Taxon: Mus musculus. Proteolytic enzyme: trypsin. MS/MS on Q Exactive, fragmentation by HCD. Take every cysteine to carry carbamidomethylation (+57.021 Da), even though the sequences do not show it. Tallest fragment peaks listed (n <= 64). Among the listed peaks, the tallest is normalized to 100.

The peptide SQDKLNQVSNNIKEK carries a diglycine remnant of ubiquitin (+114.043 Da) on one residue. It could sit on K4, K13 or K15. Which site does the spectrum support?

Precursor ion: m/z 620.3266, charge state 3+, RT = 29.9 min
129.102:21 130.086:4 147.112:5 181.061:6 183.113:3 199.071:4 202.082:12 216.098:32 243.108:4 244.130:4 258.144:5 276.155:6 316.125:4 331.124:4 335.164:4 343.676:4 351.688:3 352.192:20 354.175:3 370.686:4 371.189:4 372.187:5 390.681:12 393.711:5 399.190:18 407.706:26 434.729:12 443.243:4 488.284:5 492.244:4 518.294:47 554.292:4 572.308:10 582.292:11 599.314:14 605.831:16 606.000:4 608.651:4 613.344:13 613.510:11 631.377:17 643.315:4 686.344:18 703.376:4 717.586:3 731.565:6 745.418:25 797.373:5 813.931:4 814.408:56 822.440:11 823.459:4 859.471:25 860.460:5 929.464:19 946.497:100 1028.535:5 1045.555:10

y_1 at 147.112 and y_2 at 276.155 can be matched with the modification on K13, but not with it on K15. Supporting ion data: y_3 at 518.294, b_7 at 814.408 and y_7 at 946.497. Fit: K13, not K4. The modification is on K13: SQDKLNQVSNNIK(+114.04)EK.

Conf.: firm, 99%
Assigned peaks:
y_1: 147.112
y_2: 276.155
y_3: 518.294
y_4: 631.377
y_5: 745.418
y_6: 859.471
y_7: 946.497
y_8: 1045.555
y_13^2+: 822.440
b_2: 216.098
b_3: 331.124
b_5: 572.308
b_6: 686.344
b_6^2+: 343.676
b_7: 814.408
b_7^2+: 407.706
y_1-H2O: 129.102
y_1-NH3: 130.086
y_2-H2O: 258.144
y_7-NH3: 929.464
y_8-NH3: 1028.535
y_13-NH3^2+: 813.931
b_2-NH3: 199.071
b_5-H2O: 554.292
b_6-NH3^2+: 335.164
b_7-NH3: 797.373
b_7-NH3^2+: 399.190
b_9-NH3^2+: 492.244
internal SN: 202.082
internal NQ: 243.108
internal DK: 244.130
internal SNN: 316.125
internal K(+114.04)E-H2O: 354.175
internal K(+114.04)E: 372.187
internal NIK(+114.04)E: 599.314